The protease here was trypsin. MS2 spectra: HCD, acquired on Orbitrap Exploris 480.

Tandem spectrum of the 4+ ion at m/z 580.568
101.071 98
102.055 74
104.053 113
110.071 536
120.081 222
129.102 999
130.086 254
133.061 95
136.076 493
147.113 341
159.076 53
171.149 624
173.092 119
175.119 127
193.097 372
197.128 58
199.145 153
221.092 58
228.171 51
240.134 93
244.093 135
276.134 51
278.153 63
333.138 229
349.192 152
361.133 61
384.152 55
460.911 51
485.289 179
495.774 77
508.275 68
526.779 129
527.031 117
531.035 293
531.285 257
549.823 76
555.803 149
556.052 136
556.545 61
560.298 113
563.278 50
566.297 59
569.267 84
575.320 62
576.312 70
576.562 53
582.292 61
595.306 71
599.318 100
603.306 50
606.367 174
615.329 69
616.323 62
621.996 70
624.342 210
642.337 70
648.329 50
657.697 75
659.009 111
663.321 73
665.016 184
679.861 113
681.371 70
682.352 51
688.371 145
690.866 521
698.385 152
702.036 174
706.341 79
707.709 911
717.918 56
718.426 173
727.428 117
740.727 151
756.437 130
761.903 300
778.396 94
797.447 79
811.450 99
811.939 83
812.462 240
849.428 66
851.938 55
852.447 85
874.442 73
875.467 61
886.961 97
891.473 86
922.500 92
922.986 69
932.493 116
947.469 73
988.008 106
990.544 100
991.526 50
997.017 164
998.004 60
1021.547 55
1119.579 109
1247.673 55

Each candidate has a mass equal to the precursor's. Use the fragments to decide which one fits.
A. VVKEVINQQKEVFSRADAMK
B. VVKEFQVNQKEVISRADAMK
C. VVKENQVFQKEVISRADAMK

C, namely VVKENQVFQKEVISRADAMK.

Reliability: 0.99
Ions assigned: 147.113 [y1] | 278.153 [y2] | 349.192 [y3] | 778.396 [y7] | 891.473 [y8] | 990.544 [y9] | 495.774 [y9^2+] | 1119.579 [y10] | 560.298 [y10^2+] | 1247.673 [y11] | 624.342 [y11^2+] | 688.371 [y12^2+] | 761.903 [y13^2+] | 508.275 [y13^3+] | 811.450 [y14^2+] | 875.467 [y15^2+] | 932.493 [y16^2+] | 621.996 [y16^3+] | 997.017 [y17^2+] | 665.016 [y17^3+] | 707.709 [y18^3+] | 531.035 [y18^4+] | 740.727 [y19^3+] | 555.803 [y19^4+] | 199.145 [b2] | 698.385 [b6] | 797.447 [b7] | 657.697 [b17^3+] | 1021.547 [b18^2+] | 681.371 [b18^3+] | 129.102 [y1-H2O] | 130.086 [y1-NH3] | 874.442 [y8-NH3] | 615.329 [y11-H2O^2+] | 679.861 [y12-NH3^2+] | 988.008 [y17-H2O^2+] | 171.149 [a2] | 576.312 [precursor-NH3^4+] | 228.171 [internal VK] | 244.093 [internal EN] | 276.134 [internal FQ] | 101.071 [Q immonium] | 102.055 [E immonium] | 104.053 [M immonium] | 120.081 [F immonium] | 531.285 [y18^4+ isotope] | 556.052 [y19^4+ isotope] | 576.562 [precursor-NH3^4+ isotope]